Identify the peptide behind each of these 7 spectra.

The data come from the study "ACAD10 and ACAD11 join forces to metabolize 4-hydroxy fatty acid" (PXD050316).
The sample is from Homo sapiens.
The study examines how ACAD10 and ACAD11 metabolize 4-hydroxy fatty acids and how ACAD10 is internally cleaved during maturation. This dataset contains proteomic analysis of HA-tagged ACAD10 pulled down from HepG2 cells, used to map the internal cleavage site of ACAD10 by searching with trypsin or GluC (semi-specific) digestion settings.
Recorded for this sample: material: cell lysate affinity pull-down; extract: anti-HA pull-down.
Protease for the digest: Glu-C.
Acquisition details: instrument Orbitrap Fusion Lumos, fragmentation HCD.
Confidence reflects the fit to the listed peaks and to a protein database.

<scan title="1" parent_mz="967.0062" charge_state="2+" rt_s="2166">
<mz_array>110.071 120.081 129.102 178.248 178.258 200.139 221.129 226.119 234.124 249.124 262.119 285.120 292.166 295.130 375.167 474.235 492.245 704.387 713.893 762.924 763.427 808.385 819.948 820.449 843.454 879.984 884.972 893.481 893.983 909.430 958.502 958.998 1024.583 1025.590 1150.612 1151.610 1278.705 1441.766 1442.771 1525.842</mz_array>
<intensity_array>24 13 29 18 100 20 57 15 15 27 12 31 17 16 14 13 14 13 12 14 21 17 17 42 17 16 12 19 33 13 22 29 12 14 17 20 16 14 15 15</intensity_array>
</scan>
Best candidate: TFSGVYKKLTGKDVNFE
Estimated confidence: 0.99
Assignments: 120.081 imm(F) | 221.129 a2 | 249.124 b2 | 295.130 y2 | 375.167 b4-H2O | 474.235 b5-H2O | 492.245 b5 | 704.387 b13-H2O 2+ | 762.924 b14 2+ | 763.427 b14 2+ M+1 | 808.385 y7 | 819.948 b15 2+ | 884.972 b16-NH3 2+ | 893.481 b16 2+ | 893.983 b16 2+ M+1 | 909.430 y8 | 958.502 p-NH3 2+ | 958.998 p-NH3 2+ M+1 | 1024.583 b9 | 1025.590 b9 M+1 | 1150.612 y10 | 1151.610 y10 M+1 | 1278.705 y11 | 1441.766 y12 | 1442.771 y12 M+1

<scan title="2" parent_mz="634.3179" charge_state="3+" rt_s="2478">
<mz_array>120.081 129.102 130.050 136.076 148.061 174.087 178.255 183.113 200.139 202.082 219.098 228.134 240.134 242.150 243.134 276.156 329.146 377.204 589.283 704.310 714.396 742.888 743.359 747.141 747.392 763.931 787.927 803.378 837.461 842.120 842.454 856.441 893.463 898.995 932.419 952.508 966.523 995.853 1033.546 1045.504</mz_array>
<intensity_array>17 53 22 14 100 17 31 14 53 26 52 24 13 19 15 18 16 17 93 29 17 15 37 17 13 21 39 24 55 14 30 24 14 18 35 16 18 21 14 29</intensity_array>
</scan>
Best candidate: VSALDQEIIEVDPDTKE
Estimated confidence: 0.99
Assignments: 130.050 y1-H2O | 148.061 y1 | 240.134 b3-H2O | 243.134 EI internal | 276.156 y2 | 377.204 y3 | 589.283 y5 | 704.310 y6 | 743.359 b7 | 803.378 y7 | 856.441 b8 | 932.419 y8 | 952.508 b9-NH3 | 1045.504 y9

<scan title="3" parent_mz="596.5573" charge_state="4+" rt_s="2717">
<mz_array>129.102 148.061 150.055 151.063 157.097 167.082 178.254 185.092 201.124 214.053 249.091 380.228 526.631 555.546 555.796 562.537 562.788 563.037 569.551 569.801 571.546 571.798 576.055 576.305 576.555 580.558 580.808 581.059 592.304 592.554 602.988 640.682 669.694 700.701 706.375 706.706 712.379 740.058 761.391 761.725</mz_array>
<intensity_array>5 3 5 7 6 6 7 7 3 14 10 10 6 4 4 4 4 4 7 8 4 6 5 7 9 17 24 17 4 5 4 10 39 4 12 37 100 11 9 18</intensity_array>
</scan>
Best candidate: TM[Oxidation]QSLNDRLASYLDRVRSLE
Estimated confidence: 0.90
Assignments: 148.061 y1 | 185.092 b2-CH4SO | 201.124 SL internal | 249.091 b2 | 380.228 y6 2+ | 526.631 y13 3+ | 580.558 p-CH4SO 4+ | 580.808 p-CH4SO 4+ M+1 | 581.059 p-CH4SO 4+ M+2 | 592.304 p-NH3 4+ | 592.554 p-NH3 4+ M+1 | 602.988 y15 3+ | 640.682 y16 3+ | 669.694 y17 3+ | 712.379 y18 3+ | 761.391 y19 3+ | 761.725 y19 3+ M+1

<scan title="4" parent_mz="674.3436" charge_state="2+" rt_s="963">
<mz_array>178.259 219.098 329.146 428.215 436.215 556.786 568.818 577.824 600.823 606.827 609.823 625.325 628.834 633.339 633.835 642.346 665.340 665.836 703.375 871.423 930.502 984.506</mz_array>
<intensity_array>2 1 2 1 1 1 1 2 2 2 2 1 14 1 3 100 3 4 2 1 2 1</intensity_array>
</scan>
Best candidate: M[Oxidation]NRNISRLQAE
Estimated confidence: 0.90
Assignments: 219.098 y2 | 329.146 y3-H2O | 436.215 b7-NH3 2+ | 556.786 b9-NH3 2+ | 600.823 b10 2+ | 642.346 p-CH4SO 2+ | 665.340 p-H2O 2+ | 665.836 p-NH3 2+ | 703.375 y6 | 871.423 b7-NH3 | 930.502 y8 | 984.506 b8-NH3

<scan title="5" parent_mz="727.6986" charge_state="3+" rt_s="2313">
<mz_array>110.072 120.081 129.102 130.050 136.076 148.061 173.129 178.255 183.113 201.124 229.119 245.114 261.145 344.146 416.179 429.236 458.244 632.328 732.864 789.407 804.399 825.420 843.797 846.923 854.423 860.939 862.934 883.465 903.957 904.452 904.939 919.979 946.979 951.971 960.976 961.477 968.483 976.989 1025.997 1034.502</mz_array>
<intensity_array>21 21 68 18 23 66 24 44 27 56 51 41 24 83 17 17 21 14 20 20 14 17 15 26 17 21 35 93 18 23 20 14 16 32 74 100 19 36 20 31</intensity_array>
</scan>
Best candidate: LDDLTVDLDHQRQVASNLE
Estimated confidence: 0.90
Assignments: 110.072 imm(H) | 130.050 y1-H2O | 148.061 y1 | 201.124 a2 | 229.119 b2 | 261.145 y2 | 344.146 b3 | 429.236 DLTV internal | 632.328 y6 | 854.423 y15-NH3 2+ | 862.934 y15 2+ | 903.957 b16 2+ | 904.452 b16 2+ M+1 | 951.971 b17-H2O 2+ | 960.976 b17 2+ | 961.477 b17 2+ M+1 | 968.483 y17-NH3 2+ | 976.989 y17 2+ | 1025.997 y18-NH3 2+ | 1034.502 y18 2+

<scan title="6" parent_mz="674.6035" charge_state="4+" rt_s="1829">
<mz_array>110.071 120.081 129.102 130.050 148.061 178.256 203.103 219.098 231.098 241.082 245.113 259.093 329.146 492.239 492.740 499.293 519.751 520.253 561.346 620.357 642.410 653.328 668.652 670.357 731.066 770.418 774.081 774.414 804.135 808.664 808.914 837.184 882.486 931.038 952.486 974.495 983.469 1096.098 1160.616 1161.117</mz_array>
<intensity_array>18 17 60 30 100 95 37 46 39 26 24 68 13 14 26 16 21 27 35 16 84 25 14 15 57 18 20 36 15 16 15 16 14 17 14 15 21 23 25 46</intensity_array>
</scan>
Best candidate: LVRSQADKVIEPRAPSLTNDEVEE
Estimated confidence: 0.90
Assignments: 130.050 y1-H2O | 148.061 y1 | 259.093 y2-H2O | 499.293 b9 2+ | 620.357 b11 2+ | 731.066 b20 3+ | 770.418 b7 | 774.081 b21 3+ | 774.414 b21 3+ M+1 | 931.038 b17 2+ | 1096.098 b20 2+ | 1160.616 b21 2+ | 1161.117 b21 2+ M+1

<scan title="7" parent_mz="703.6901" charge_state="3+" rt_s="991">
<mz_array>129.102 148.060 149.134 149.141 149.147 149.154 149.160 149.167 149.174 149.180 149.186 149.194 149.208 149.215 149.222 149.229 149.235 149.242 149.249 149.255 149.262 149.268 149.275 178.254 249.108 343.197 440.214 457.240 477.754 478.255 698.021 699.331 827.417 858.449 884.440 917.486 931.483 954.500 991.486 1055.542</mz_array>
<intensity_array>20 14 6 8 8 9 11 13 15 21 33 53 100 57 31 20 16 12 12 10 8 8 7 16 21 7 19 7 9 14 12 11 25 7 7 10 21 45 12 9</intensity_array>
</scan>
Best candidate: KDVNPGGKEETPGQRPAVTE
Estimated confidence: 0.90
Assignments: 148.060 y1 | 249.108 y2 | 343.197 b3 | 440.214 b4-NH3 | 457.240 b4 | 477.754 y9 2+ | 698.021 p-NH3 3+ | 954.500 y9 | 1055.542 y10